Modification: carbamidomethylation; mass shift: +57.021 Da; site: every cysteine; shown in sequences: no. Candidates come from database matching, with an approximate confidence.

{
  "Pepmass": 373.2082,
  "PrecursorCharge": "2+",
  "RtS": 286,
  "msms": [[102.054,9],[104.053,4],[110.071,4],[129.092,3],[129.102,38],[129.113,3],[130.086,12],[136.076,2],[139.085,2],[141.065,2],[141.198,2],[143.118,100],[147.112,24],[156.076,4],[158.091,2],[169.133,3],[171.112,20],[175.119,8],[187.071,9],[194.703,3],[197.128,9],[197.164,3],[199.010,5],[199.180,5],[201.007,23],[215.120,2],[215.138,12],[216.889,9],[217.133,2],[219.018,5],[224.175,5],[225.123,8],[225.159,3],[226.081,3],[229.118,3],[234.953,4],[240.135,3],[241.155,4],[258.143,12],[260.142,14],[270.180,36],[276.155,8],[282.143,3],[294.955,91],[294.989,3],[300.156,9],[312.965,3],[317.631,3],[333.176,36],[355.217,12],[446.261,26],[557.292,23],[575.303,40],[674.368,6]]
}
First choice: AVELGEK (confidence 0.99)
Molecular formula: C32H56N8O12 | Calculated mass: 744.4018 Da | Backbone bonds with an ion: 6 of 6 | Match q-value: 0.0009
Fragment matches:
mz,ion
143.118,a2
575.303,y5
129.102,y1-H2O
333.176,y3
446.261,y4
147.112,y1
557.292,y5-H2O
171.112,b2
258.143,y2-H2O
130.086,y1-NH3
300.156,b3
102.054,E immonium
187.071,internal GE
276.155,y2
674.368,y6
229.118,internal VE
282.143,b3-H2O
215.120,y4-NH3²⁺

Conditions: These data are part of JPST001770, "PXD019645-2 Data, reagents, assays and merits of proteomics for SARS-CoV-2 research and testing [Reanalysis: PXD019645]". Protein digestion was performed with trypsin. Instrument = Orbitrap Fusion Lumos.